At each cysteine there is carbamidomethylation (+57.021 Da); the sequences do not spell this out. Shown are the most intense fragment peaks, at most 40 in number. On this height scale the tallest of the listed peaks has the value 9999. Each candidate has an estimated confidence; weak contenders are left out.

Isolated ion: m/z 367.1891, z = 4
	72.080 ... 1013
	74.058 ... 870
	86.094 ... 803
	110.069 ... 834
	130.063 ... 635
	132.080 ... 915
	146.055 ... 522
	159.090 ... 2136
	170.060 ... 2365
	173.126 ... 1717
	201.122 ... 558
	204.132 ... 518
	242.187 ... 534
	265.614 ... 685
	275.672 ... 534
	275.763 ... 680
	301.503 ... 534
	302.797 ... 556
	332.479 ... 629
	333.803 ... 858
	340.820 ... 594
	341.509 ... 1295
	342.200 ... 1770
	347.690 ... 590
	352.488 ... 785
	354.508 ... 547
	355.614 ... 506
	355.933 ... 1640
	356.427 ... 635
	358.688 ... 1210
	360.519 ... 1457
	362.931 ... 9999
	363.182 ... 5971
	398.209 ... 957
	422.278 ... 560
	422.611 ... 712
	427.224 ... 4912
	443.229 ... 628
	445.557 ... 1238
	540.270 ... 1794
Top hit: WSIGHSDGTRPPR (prob. 0.98)
Error: +3.5 ppm; Backbone bonds with an ion: 6 of 12; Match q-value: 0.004; Order not shown by the fragments: S6-D7, G8-R13
Explained peaks: 74.06 is imm T, 86.09 is imm L/I, 110.07 is imm H, 159.09 is imm W, 173.13 is int. SI-CO, 201.12 is int. SI, 341.51 is y9+++, 342.20 is y6++, 360.52 is y10+++, 362.93 is precursor-NH3++++, 363.18 is precursor-NH3++++ isotope, 398.21 is y11+++, 427.22 is y12+++, 443.23 is y8++, 540.27 is y10++

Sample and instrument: The sample was obtained from Morus alba. Conditions of this sample: material: suspension culture cells; extract: total protein, phenol extraction, tryptic digest. For digestion, trypsin was used. Fragmentation was carried out by CID, with 6550 iFunnel Q-TOF LC/MS as the instrument.